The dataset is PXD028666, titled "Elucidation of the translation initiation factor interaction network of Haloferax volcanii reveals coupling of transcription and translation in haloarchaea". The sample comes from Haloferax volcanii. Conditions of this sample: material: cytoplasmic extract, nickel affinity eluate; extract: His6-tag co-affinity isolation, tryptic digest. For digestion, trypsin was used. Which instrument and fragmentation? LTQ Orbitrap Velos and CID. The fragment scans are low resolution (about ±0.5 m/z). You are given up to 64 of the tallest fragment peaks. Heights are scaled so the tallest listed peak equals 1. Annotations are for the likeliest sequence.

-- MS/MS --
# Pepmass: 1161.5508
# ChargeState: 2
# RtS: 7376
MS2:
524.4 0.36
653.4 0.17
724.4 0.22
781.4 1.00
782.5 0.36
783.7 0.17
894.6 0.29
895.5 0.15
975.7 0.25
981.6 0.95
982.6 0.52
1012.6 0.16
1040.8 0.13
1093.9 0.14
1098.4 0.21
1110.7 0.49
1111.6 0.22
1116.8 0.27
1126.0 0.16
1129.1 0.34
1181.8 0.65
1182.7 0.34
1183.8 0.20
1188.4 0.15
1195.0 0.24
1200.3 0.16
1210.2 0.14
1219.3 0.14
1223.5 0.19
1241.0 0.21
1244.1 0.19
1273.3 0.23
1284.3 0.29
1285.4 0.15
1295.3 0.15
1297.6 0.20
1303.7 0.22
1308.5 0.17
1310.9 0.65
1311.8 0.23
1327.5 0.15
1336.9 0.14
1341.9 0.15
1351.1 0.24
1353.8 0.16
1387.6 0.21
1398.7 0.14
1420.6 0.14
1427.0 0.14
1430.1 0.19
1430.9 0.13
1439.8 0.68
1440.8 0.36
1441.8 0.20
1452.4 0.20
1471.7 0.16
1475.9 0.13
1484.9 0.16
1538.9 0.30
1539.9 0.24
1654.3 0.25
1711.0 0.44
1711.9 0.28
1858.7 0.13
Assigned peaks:
524.4	y4
653.4	y5
724.4	y6
781.4	y7
782.5	y7 M+1
894.6	y8
895.5	y8 M+1
981.6	y9
982.6	y9 M+1
1012.6	b10
1110.7	y10
1111.6	y10 M+1
1181.8	y11
1182.7	y11 M+1
1310.9	y12
1311.8	y12 M+1
1341.9	b13
1439.8	y13
1440.8	y13 M+1
1538.9	y14
1539.9	y14 M+1
1711.0	y16
1711.9	y16 M+1
Proposed peptide: LLGEAQGDVEEAESLGAEFMAR
Estimated probability: 99%
Modifications: none; Precursor error: +1.1 ppm; Species: Haloferax volcanii; Stretches of unproven order: L1-Q6, G7-D8, F19-R22